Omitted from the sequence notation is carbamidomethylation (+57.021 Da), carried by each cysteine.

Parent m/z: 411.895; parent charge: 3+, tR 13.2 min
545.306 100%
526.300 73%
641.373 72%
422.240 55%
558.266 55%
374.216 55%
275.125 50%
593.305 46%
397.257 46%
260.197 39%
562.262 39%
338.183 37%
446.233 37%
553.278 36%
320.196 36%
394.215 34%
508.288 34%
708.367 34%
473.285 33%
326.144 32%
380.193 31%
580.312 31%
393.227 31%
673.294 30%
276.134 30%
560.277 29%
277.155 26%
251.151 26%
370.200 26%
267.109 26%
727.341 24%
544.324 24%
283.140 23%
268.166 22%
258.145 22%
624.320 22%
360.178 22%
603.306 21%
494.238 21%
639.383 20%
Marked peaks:
- y3, 374.216
- y4, 473.285
- y5, 544.324
- y6, 641.373
- b4, 494.238
- b5, 593.305
Peptide: DIQHVPAVQAR (0.99)
Formula: C53H88N18O16; Monoisotopic mass: 1232.6626 Da; Cleavages seen: 5 of 10; Observed mass: 1232.663 Da; Residues whose order the peaks leave open: D1-H4, Q9-R11

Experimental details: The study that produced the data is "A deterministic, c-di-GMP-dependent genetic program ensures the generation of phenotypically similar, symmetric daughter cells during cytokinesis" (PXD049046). Sample from Myxococcus xanthus. Sample details: material: cells; treatment: biotin 100 µM and cephalexin 35 µg/ml; time: 4 h; medium: 1% CTT liquid medium; extract: streptavidin enrichment of biotinylated proteins, on-bead tryptic digest. The proteins were cleaved with trypsin. The fragmentation method was HCD, and the measurements were made on Orbitrap Exploris 480.